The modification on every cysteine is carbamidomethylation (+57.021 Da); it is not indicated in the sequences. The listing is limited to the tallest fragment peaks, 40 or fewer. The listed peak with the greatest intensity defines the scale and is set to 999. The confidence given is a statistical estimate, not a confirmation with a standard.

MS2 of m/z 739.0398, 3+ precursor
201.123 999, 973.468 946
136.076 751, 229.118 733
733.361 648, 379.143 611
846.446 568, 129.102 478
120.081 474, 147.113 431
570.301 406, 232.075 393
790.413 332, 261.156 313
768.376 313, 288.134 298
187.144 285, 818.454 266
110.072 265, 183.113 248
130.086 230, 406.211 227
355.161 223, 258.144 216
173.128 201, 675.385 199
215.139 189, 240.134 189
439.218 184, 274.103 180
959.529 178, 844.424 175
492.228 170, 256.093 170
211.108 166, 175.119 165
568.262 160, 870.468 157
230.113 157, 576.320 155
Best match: RVENAYILTCNISLEYEK (prob. 90%)
Bonds covered: 8 of 17 | Observed mass: 2214.098 Da | Residues the ladder does not order: R1-A5, T9-I12, S13-L14, Y16-E17
Fragment ions:
147.113 y1+ +K
439.218 y3+ +YE
568.262 y4+ +E
768.376 y6+ +SL
570.301 b5+
733.361 b6+ +Y
846.446 b7+ +I
959.529 b8+ +L
129.102 y1-H2O+
130.086 y1-NH3+
258.144 y2-H2O+
211.108 y3-H2O++
120.081 b2-NH3++
818.454 a7+
136.076 imm(Y)

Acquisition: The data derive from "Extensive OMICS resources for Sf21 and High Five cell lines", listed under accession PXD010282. The study covers Spodoptera frugiperda and Trichoplusia ni. Protein cleavage by trypsin. Note that fragments of known charge are reported as if singly charged.